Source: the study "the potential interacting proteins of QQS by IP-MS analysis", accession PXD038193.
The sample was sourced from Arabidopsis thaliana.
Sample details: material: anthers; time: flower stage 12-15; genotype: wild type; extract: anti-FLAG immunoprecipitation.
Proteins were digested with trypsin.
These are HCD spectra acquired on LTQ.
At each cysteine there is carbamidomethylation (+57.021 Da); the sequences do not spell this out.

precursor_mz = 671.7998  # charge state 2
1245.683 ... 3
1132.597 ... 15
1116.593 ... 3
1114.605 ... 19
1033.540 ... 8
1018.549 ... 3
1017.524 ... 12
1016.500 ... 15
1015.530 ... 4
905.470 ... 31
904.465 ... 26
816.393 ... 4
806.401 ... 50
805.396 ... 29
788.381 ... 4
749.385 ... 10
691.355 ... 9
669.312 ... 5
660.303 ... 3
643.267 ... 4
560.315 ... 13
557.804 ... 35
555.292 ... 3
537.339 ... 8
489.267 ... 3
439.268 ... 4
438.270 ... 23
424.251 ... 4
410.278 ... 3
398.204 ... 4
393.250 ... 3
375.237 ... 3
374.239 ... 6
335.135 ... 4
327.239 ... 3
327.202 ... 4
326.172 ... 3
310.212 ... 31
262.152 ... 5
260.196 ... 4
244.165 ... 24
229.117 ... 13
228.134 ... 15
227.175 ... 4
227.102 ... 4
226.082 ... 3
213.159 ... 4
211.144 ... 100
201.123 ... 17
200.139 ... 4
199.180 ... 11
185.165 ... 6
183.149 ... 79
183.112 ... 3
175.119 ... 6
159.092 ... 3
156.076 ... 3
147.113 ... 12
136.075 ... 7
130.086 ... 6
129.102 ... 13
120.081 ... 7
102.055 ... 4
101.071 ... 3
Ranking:
- ENGPEFFYDPK - 90%
Mods: none; Formula: C63H83N13O20; Monoisotopic mass: 1341.5877 Da; Intensity explained: 11%; Bond coverage: 4 of 10; Stretches of unproven order: E1-E5, F7-D9
Fragment annotation:
  244.165 y2
  129.102 y1-H2O
  147.113 y1
  120.081 Imm-F
  136.075 Imm-Y
  130.086 y1-NH3
  669.312 y5
  102.055 a1
  816.393 y6
  226.082 b2-H2O